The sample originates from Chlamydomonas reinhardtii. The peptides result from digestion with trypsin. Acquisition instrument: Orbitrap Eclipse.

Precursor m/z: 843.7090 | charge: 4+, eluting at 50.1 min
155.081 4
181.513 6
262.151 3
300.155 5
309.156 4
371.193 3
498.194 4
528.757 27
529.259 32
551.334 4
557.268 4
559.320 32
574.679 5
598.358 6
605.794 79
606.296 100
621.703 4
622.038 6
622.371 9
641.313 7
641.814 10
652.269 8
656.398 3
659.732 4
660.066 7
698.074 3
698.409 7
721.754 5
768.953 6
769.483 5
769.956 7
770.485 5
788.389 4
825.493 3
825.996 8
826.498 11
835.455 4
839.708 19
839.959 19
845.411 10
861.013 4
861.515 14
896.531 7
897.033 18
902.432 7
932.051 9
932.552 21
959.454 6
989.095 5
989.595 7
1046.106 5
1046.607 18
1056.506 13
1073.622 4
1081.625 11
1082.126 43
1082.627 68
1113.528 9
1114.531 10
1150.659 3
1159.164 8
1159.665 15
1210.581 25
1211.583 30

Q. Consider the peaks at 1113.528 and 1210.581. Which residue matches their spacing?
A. The difference is 97.053, which corresponds to proline (P), residue mass 97.053.

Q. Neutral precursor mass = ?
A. 3370.807 Da, found by subtracting 1.00728 from the m/z and multiplying the difference by 4.

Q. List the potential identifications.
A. KTALELLGKSPEGLVLAAALDAPGPGGGGGDPSLSR - confident, 99%

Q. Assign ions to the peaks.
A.
y2: 262.151
y5: 559.320
y8: 788.389
y9: 845.411
y10: 902.432
y11: 959.454
y12: 1056.506
y12^2: 528.757
y13: 1113.528
y13^2: 557.268
y14: 1210.581
y14^2: 605.794
y15^2: 641.313
b6: 656.398
b7: 769.483
b8: 826.498
b15^2: 768.953
b16^2: 825.493
b17^2: 861.013
b18^2: 896.531
b19^2: 932.051
b19^3: 621.703
b21^2: 1046.106
b22^2: 1081.625
EGL internal: 300.155
PGPG internal: 309.156
AALD internal: 371.193
y12^2 isotope: 529.259
y14^2 isotope: 606.296
b19^3 isotope: 622.038
b19^3 2nd isotope: 622.371
y15^2 isotope: 641.814
y13 isotope: 1114.531
y14 isotope: 1211.583

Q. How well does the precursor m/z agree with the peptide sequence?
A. Computed m/z 843.7097, giving -0.8 ppm error.